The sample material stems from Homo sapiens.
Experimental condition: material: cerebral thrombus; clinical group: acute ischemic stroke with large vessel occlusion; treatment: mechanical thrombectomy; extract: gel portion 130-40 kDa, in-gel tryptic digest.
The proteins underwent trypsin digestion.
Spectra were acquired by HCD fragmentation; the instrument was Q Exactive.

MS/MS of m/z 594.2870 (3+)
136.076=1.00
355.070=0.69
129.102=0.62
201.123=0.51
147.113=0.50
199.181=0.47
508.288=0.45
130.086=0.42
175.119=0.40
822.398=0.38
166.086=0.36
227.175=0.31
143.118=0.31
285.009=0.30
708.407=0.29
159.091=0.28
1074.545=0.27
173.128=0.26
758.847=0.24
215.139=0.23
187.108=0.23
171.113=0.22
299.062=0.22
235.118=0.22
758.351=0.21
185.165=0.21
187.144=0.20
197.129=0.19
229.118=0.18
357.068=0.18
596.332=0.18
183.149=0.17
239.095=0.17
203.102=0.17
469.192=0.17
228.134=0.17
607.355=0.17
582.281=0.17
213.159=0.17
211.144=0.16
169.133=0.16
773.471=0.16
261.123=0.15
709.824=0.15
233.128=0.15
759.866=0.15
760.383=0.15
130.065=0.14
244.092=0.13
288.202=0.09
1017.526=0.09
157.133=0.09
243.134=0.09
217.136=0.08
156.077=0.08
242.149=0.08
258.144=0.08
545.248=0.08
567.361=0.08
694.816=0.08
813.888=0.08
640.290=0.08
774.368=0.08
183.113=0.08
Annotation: none
Likeliest peptide: no peptide assigned
Neutral mass: 1779.839 Da